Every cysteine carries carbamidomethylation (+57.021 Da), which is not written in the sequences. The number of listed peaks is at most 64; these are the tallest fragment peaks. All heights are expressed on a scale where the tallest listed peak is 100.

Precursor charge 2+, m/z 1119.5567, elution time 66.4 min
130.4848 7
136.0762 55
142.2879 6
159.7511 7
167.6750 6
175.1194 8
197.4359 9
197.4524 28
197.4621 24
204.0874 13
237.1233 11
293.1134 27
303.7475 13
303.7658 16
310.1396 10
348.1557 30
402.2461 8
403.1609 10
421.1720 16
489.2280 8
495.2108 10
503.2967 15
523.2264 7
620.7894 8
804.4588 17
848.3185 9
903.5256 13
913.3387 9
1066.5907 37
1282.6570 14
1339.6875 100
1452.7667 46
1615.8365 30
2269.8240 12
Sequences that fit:
  TTYEQYLGSEYVTSITNLR	secure
PTMs: none | Elemental formula: C99H152N24O35 | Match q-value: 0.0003
Explained peaks: 1339.6875 is y(12), 136.0762 is Y immonium, 1452.7667 is y(13), 1066.5907 is y(9), 348.1557 is b(3)-H2O, 1615.8365 is y(14), 293.1134 is internal YE, 804.4588 is y(7), 421.1720 is internal YEQ, 503.2967 is y(4), 1282.6570 is y(11), 903.5256 is y(8), 403.1609 is internal YEQ-H2O, 495.2108 is b(4), 402.2461 is y(3), 175.1194 is y(1)

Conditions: Material from Equus caballus was analysed. Recorded for this sample: material: dental pulp of cheek tooth; extract: guanidine hydrochloride extract. Cleaved with trypsin. Data were collected on Q Exactive HF.